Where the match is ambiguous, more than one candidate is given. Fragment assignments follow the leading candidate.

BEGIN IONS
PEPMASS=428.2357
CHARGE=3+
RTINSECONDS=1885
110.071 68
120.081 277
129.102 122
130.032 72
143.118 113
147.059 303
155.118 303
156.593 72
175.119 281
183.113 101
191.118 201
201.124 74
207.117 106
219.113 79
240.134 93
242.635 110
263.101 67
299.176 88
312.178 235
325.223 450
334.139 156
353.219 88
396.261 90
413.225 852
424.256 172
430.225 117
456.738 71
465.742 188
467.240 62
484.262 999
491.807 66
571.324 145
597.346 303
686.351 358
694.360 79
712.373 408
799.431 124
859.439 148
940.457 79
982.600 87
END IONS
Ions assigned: y1 +R 175.119 | y2 +H 312.178 | y2(2+) 156.593 | y3 +T 413.225 | y3(2+) 207.117 | y4 +A 484.262 | y4(2+) 242.635 | y5 +L 597.346 | y5(2+) 299.176 | y6 +D 712.373 | y7 +F 859.439 | y7(2+) 430.225 | y8(2+) +A 465.742 | b3 +GLS(-h2o) 240.134 | b4 +I 353.219 | b5 +A 424.256 | b6 +F 571.324 | b7 +D 686.351 | b8 +L 799.431 | y4-NH3 467.240 | y6-H2O 694.360 | y8-H2O(2+) 456.738 | a2 143.118 | a4 325.223 | a5 396.261 | int(LS(-h2o)-CO) 155.118 | int(LS(-h2o)) 183.113 | int(AF-CO) 191.118 | int(AF) 219.113 | int(FD) 263.101 | int(AFD) 334.139 | H immonium 110.071 | F immonium 120.081
Top hit: GLS(-h2o)IAFDLATHR (medium)

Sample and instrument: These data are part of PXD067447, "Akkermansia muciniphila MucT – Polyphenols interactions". Organism(s): Akkermansia muciniphila ATCC BAA-835. Sample details: strain: MucT (ATCC BAA-835); material: cells; medium: basal medium; treatment: vehicle control; time: 21 h. The digesting enzyme was trypsin. Recorded with HCD fragmentation (instrument: Orbitrap Exploris 480).